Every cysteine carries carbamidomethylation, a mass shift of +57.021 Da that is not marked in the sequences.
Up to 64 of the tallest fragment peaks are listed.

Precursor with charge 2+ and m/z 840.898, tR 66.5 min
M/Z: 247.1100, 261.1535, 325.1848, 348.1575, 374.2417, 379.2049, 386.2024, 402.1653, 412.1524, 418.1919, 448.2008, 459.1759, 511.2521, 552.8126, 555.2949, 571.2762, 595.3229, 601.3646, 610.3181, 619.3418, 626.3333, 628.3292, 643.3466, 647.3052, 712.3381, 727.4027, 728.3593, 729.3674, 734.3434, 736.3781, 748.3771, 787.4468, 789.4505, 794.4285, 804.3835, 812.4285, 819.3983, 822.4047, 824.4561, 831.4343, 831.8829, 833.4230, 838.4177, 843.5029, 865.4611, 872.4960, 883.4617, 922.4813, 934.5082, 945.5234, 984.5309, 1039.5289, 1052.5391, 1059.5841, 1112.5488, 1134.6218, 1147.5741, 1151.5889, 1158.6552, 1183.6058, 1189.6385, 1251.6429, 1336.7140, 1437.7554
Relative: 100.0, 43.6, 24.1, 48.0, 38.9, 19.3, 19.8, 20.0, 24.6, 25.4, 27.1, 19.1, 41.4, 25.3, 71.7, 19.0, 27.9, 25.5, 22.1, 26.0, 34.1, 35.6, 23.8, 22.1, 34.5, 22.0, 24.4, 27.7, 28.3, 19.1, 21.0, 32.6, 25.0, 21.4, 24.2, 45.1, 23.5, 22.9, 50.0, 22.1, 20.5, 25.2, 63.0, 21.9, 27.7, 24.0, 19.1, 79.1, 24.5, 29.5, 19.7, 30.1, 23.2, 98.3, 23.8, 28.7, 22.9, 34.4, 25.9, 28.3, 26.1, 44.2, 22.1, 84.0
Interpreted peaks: 261.1535: y3+ +GGK | 374.2417: y4+ +L | 601.3646: y6+ +NL | 787.4468: y7+ +W | 934.5082: y8+ +F | 1251.6429: y11+ +TDT | 626.3333: y11++ | 412.1524: b4-H2O+ | 831.8829: precursor-H2O++
Likeliest peptide: EGNETDTFWNLLGGK (90%)
Chemical formula: C74H109N19O26 | Theoretical neutral mass: 1679.7791 Da | Intensity explained: 14% | Backbone bonds with an ion: 6 of 14 | Order not shown by the fragments: E1-E4, T5-T7, N10-L11, G13-K15

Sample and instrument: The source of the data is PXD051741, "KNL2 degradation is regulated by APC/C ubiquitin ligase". The sample was prepared from Arabidopsis thaliana. Sample details: extract: IgG bead affinity purification, in-gel tryptic digest. The enzyme used for digestion was trypsin. Measured on maXis.